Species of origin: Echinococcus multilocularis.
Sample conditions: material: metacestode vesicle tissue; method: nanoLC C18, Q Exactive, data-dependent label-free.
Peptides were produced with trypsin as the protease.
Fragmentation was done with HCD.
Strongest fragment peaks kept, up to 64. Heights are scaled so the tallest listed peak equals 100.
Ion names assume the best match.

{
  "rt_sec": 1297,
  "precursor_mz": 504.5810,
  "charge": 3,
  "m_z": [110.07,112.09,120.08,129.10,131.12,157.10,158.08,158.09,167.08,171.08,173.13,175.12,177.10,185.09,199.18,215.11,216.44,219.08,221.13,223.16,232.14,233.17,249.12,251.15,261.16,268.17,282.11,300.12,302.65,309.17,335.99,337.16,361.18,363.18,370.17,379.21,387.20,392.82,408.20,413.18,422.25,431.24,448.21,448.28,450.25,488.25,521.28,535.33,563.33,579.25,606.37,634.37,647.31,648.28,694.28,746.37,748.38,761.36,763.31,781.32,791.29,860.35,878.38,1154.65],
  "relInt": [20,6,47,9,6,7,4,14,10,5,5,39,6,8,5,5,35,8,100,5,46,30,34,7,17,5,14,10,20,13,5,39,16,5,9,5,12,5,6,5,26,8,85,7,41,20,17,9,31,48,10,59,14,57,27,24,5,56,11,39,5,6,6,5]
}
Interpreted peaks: y1 = 175.12, y2 = 232.14, y3 = 361.18, y4 = 448.21, y5 = 579.25, y6 = 694.28, y7 = 781.32, y8 = 878.38, b4 = 337.16, b5 = 450.25, b6 = 563.33, b7 = 634.37, y1-NH3 = 158.09, y2-NH3 = 215.11, y7-H2O = 763.31, y8-H2O = 860.35, a4 = 309.17, a5 = 422.25, a6 = 535.33, a7 = 606.37, int. PS-CO = 157.10, int. PS-H2O = 167.08, int. PS = 185.09, int. MS = 219.08, int. HI-CO = 223.16, int. HI = 251.15, int. PSD-H2O = 282.11, int. PSD = 300.12, int. GAHI = 379.21, immonium H = 110.07, immonium R-NH3 = 112.09
Match: AGAHIIAPSDMSEGR
ID confidence: near certain, 99%
Not ruled out: nothing close
Modifications: none; Theoretical neutral mass: 1510.7198 Da; Mass error: +0.9 ppm; Explained intensity: 53%; Protein match: Delta-aminolevulinic acid dehydratase (EmuJ_000471300, A0A068XYG4); Species: Echinococcus multilocularis; Precursor neutral mass: 1510.721 Da; Residues the ladder does not order: A1-H4
Apparently also in the isolation window: TFIC[+57.0215]TPDR, charge 2, m/z 505.24; its peaks: b2 = 249.12, y3 = 387.20, y4 = 488.25, y5 = 648.28, y6 = 761.36